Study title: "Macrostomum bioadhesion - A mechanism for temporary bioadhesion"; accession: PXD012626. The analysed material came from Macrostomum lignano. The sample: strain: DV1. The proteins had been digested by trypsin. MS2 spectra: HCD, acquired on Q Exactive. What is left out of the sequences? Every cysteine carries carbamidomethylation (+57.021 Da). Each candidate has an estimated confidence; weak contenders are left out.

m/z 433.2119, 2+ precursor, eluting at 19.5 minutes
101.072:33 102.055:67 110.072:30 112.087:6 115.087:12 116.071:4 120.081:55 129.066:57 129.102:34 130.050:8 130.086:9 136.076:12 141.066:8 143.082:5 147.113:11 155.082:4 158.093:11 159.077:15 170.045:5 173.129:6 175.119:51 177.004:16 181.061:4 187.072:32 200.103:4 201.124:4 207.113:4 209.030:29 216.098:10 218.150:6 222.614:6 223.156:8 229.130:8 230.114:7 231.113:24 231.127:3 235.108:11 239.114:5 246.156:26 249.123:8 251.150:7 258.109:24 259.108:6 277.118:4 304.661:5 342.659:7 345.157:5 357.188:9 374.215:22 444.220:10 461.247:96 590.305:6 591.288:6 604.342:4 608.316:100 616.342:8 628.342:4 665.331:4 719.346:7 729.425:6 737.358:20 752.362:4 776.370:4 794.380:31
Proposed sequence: AGEFSQAR
Certainty: firm
Alternative assignments: none
Matched intensity: 72%
Cleavages seen: 7 of 7
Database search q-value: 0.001
Observed mass: 864.409 Da
Assigned peaks: [(101.072, "a2+"), (102.055, "immonium E"), (112.087, "immonium R-NH3"), (120.081, "immonium F"), (129.066, "b2+"), (158.093, "y1-NH3+"), (159.077, "GE-CO internal"), (175.119, "y1+"), (187.072, "GE internal"), (200.103, "QA internal"), (207.113, "FS-CO internal"), (216.098, "SQ internal"), (222.614, "y4-NH3++"), (229.130, "y2-NH3+"), (230.114, "a3+"), (231.127, "y4++"), (235.108, "FS internal"), (246.156, "y2+"), (249.123, "EF-CO internal"), (258.109, "b3+"), (259.108, "EF-H2O internal"), (277.118, "EF internal"), (304.661, "y5++"), (357.188, "y3-NH3+"), (374.215, "y3+"), (444.220, "y4-NH3+"), (461.247, "y4+"), (590.305, "y5-H2O+"), (591.288, "y5-NH3+"), (608.316, "y5+"), (719.346, "y6-H2O+"), (737.358, "y6+"), (776.370, "y7-H2O+"), (794.380, "y7+")]